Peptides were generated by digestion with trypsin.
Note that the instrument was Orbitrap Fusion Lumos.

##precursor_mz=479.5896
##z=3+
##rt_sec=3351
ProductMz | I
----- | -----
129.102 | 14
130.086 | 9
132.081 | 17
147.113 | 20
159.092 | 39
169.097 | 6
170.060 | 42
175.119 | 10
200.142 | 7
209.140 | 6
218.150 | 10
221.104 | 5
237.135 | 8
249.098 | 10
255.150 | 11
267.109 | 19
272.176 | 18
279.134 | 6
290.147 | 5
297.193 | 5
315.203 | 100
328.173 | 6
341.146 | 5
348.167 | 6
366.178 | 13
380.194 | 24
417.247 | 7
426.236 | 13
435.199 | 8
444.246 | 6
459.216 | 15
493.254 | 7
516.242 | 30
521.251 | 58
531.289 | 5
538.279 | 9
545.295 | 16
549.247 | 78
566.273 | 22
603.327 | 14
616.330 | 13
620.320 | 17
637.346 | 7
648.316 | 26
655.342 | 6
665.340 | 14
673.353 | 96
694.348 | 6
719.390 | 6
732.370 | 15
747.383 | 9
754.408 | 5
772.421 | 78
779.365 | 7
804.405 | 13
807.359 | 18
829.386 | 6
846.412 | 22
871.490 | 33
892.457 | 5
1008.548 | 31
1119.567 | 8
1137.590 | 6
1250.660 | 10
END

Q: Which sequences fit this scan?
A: WIEHVVGATEPAK
Confidence in the match: 0.99
Close rivals: -

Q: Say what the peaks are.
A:
- 129.102: y1-H2O
- 130.086: y1-NH3
- 147.113: y1
- 159.092: immonium W
- 169.097: int(PA)
- 200.142: y2-H2O
- 209.140: int(HV-CO)
- 218.150: y2
- 237.135: int(HV)
- 249.098: int(EH-H2O)
- 267.109: int(EH)
- 272.176: a2
- 297.193: y3-H2O
- 315.203: y3
- 328.173: y7-H2O 2+
- 348.167: int(EHV-H2O)
- 366.178: int(EHV)
- 380.194: int(IEH)
- 426.236: y4-H2O
- 444.246: y4
- 538.279: a4
- 545.295: y5
- 566.273: b4
- 616.330: y6
- 637.346: a5
- 655.342: y7-H2O
- 665.340: b5
- 673.353: y7
- 754.408: y8-H2O
- 772.421: y8
- 871.490: y9
- 1008.548: y10
- 1137.590: y11

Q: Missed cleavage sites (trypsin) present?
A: Missed cleavages: none.

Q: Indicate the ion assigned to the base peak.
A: The m/z 315.203 peak is y3, meaning the last 3 residues (PAK), charge 1+.

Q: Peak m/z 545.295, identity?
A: m/z 545.295, ion y5, the last 5 residues (TEPAK), charge 1+.